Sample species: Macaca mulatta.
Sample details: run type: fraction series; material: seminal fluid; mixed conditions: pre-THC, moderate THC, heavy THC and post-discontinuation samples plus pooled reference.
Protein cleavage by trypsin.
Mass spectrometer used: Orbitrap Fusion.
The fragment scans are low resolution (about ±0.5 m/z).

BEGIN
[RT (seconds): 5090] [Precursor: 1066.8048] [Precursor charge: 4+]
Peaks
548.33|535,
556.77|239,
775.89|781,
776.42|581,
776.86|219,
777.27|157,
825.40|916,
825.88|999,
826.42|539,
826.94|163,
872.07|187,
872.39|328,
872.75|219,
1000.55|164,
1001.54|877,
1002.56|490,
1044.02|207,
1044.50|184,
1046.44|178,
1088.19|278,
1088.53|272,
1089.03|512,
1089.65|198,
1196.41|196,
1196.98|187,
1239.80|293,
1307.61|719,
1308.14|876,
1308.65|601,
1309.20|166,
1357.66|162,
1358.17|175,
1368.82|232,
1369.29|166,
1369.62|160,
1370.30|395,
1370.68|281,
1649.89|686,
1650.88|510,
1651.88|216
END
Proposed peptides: {"[+304.2071]-K[+304.2071]LFDYC[+57.0215]DVPQ[+0.9840]C[+57.0215]AASSFDC[+57.0215]GK[+304.2071]PQVEPK[+304.2071]": "60%", "[+304.2071]-K[+304.2071]LFDYC[+57.0215]DVPQC[+57.0215]AASSFDC[+57.0215]GK[+304.2071]PQ[+0.9840]VEPK[+304.2071]": "15%"}
These differ only in where the modification sits.
Observed mass: 4263.190 Da
Identified fragments, assuming the first: 548.33 [y2], 776.42 [y4], 1001.54 [y6], 1650.88 [y9], 1000.55 [y12++], 1044.02 [y13++], 1308.14 [y18++], 872.39 [y18+++], 1358.17 [y19++], 556.77 [b4++], 775.89 [b7++], 1649.89 [b8], 825.40 [b8++], 1307.61 [b17++], 1088.53 [b20+++], 1239.80 [b24+++], 1002.56 [y6 isotope], 1651.88 [y9 isotope]